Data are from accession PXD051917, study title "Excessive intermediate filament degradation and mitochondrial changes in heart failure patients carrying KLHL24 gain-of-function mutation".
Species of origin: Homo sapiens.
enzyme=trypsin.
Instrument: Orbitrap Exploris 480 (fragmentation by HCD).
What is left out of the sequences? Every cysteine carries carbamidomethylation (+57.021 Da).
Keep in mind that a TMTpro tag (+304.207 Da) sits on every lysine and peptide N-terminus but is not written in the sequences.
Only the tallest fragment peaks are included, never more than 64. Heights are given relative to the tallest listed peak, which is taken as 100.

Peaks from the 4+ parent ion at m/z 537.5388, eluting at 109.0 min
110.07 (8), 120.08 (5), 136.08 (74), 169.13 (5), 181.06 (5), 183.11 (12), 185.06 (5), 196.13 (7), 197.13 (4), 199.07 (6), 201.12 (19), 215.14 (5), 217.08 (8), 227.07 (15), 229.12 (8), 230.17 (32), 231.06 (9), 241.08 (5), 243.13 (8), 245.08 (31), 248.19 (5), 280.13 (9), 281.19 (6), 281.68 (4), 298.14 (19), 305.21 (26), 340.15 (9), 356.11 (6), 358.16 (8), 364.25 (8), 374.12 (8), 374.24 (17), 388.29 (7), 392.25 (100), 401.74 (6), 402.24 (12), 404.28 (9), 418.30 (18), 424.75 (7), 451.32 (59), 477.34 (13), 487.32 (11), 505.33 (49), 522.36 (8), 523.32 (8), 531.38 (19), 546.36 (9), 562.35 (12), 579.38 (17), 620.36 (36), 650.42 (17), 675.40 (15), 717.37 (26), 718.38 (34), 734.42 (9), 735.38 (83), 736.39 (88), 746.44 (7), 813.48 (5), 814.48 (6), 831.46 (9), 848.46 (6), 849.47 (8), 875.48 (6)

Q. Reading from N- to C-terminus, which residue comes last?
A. It is lysine (K).

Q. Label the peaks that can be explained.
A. 136.08: immonium Y, 201.12: ID-CO internal, 215.14: LE-CO internal, 217.08: ED-CO internal, 227.07: ED-H2O internal, 229.12: ID internal, 231.06: DD internal, 243.13: LE internal, 245.08: ED internal, 281.68: y2-NH3²⁺, 305.21: cleaved tag, 340.15: DLE-H2O internal, 356.11: EDE-H2O internal, 358.16: DLE internal, 364.25: a1, 374.12: EDE internal, 392.25: b1, 451.32: y1, 477.34: a2, 487.32: b2-H2O, 505.33: b2, 562.35: y2-NH3, 579.38: y2, 620.36: b3, 650.42: y3, 717.37: b4-H2O, 735.38: b4, 813.48: y4, 848.46: b5

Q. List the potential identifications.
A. SIDDLEDELYAQK, 99%

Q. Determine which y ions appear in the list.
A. y1, y2, y3 and y4.

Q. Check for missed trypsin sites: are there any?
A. None.

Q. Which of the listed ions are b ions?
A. b1, b2, b3, b4 and b5.

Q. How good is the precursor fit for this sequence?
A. The theoretical value, m/z 537.5395, yields a relative error of -1.4 ppm.